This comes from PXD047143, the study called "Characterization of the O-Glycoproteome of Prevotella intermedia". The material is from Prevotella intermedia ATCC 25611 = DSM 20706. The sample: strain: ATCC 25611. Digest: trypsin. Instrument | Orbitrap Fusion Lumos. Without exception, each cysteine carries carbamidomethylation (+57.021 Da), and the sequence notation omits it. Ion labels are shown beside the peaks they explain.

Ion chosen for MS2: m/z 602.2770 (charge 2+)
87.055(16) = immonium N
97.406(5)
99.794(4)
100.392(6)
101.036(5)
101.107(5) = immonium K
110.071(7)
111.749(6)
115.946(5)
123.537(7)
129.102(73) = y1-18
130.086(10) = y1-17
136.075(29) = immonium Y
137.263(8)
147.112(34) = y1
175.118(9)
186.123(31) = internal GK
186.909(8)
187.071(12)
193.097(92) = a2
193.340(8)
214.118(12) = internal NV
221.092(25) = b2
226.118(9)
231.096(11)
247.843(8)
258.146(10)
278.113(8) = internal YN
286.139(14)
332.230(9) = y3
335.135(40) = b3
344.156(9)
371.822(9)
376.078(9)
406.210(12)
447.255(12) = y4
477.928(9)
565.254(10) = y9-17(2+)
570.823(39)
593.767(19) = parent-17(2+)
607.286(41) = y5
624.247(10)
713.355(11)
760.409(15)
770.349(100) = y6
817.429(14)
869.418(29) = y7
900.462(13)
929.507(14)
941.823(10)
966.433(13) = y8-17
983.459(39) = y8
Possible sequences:
1. GYNVYCDGKK (firm, 99%)
PTMs: only the fixed ones; Theoretical neutral mass: 1202.5390 Da; Precursor mass error: +0.4 ppm; Bond coverage: 7 of 9; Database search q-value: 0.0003; Measured neutral mass: 1202.539 Da